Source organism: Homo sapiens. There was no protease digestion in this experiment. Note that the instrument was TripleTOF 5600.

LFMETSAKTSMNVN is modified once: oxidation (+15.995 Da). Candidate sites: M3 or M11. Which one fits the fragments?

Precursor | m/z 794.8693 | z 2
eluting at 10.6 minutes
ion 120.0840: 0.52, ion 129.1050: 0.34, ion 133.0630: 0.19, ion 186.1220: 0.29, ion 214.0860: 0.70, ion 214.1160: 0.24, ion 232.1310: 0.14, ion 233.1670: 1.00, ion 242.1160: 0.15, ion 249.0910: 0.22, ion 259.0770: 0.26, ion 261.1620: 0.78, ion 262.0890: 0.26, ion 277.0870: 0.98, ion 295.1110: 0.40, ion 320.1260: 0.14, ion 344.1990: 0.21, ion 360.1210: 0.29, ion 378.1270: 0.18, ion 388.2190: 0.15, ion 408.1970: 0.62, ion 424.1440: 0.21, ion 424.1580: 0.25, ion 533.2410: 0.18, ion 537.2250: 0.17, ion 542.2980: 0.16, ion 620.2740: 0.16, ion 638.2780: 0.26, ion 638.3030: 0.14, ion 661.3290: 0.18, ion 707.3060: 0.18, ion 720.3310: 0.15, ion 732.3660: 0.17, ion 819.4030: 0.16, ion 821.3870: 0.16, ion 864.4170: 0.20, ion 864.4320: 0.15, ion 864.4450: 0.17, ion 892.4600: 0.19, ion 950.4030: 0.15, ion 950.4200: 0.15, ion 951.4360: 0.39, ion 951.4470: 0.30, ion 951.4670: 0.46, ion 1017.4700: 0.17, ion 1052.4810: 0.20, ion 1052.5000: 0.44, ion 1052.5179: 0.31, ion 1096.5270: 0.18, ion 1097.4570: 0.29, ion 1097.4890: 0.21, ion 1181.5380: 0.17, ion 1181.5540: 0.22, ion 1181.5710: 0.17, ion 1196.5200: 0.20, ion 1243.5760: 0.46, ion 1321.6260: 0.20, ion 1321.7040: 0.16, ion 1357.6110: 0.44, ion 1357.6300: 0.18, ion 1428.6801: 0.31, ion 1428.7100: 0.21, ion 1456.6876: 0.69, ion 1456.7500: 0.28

For b3 at 408.1970, y9 at 951.4470 and y10 at 1052.5000, M3 gives a match and placement on M11 gives none. Localized to M3: LFM[Oxidation]ETSAKTSMNVN.

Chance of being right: 99%
Peak identities: 133.0630 = y1, 232.1310 = y2, 233.1670 = a2, 261.1620 = b2, 320.1260 = internal TSM, 344.1990 = b3-CH4SO, 388.2190 = internal TSAK, 408.1970 = b3, 424.1580 = internal FM[Oxidation]E, 620.2740 = b5-H2O, 638.2780 = b5, 707.3060 = b6-H2O, 720.3310 = b13-NH3 2+, 864.4170 = y8, 951.4470 = y9, 1052.5000 = y10, 1181.5540 = y11, 1243.5760 = b11, 1357.6110 = b12, 1456.6876 = b13